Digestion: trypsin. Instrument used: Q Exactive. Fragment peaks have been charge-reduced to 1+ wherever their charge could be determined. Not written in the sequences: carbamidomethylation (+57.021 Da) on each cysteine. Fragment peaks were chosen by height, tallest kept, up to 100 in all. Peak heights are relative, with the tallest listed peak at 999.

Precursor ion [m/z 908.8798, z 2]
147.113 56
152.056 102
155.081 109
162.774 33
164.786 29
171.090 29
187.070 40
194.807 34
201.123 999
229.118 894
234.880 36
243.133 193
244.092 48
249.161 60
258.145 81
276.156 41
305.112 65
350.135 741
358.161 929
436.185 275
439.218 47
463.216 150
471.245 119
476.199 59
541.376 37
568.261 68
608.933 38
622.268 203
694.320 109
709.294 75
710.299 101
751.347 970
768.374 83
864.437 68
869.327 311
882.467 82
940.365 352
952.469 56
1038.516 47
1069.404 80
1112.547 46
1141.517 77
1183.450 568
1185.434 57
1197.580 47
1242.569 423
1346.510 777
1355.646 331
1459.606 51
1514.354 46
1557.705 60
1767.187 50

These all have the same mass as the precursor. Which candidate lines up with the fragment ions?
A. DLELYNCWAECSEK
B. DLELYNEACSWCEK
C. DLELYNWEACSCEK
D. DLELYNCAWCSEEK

Answer B: DLELYNEACSWCEK. Ion types: b and y; matched: 9 for A, 14 for B, 10 for C and 9 for D.

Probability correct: 0.99
Fragment ions: 147.11 is y1 | 276.16 is y2 | 436.19 is y3 | 622.27 is y4 | 709.29 is y5 | 869.33 is y6 | 940.37 is y7 | 1069.40 is y8 | 1183.45 is y9 | 1346.51 is y10 | 1459.61 is y11 | 229.12 is b2 | 358.16 is b3 | 471.25 is b4 | 258.15 is y2-H2O | 201.12 is a2 | 243.13 is int(LE) | 244.09 is int(NE)